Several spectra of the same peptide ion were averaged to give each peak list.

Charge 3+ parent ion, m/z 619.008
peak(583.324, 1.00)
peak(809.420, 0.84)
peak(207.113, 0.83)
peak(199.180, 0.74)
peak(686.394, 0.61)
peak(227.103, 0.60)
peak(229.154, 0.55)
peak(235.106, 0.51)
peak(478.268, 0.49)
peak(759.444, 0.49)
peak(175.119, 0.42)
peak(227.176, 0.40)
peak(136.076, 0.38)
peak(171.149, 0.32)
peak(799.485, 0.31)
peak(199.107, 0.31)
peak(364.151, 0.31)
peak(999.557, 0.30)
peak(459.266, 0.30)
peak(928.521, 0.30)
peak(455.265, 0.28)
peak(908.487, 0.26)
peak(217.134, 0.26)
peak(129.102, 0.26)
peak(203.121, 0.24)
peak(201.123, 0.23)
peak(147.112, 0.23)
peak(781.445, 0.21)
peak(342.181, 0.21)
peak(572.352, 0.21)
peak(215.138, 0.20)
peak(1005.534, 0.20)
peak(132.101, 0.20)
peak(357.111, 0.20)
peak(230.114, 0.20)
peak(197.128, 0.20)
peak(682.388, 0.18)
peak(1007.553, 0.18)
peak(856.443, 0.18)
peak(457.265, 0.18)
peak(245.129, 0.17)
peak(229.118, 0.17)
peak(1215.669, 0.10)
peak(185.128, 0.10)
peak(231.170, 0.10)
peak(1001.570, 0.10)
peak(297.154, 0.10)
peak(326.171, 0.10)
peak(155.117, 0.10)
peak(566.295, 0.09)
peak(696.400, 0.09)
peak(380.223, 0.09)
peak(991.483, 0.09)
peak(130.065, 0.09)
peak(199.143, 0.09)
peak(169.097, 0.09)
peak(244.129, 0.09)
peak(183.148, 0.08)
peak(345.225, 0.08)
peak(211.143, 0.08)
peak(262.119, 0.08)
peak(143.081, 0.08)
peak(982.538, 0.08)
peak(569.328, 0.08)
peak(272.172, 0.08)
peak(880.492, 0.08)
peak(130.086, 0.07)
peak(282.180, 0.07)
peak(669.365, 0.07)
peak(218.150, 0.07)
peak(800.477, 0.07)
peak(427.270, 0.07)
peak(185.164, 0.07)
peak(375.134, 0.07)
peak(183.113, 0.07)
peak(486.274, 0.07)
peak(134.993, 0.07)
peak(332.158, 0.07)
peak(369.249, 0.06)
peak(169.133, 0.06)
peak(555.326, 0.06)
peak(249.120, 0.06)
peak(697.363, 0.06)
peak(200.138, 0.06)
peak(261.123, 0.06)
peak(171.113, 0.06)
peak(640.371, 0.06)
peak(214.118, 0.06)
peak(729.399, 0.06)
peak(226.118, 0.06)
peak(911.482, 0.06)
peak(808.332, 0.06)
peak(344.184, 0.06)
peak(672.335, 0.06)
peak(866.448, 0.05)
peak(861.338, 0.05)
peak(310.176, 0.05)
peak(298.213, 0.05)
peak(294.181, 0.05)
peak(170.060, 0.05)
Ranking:
* LIAAAEACIAELNLNAVR | 99%
Monoisotopic mass: 1854.0033 Da
Explained intensity: 25%
Bond coverage: 13 of 17
Protein match: 5'-methylthioadenosine/S-adenosylhomocysteine nucleosidase (mtnN, P0AF12)
Residues: 125-142
Taxon: Escherichia coli
Stretches of unproven order: A5-E6, C8-I9, A16-V17
Fragment annotation: 175.12 y1 | 199.18 a2 | 214.12 int AAA | 227.18 b2 | 298.21 b3 | 342.18 int NLN | 345.23 y3 | 369.25 b4 | 375.13 int AEAC | 455.27 int LNLN | 459.27 y4 | 555.33 y5-NH3 | 569.33 b6 | 572.35 y5 | 640.37 b7 | 669.37 y6-NH3 | 686.39 y6 | 799.49 y7 | 800.48 y7 isotope | 928.52 y8 | 982.54 y9-NH3 | 999.56 y9

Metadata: Material from Escherichia coli was analysed. The data were collected using HCD fragmentation.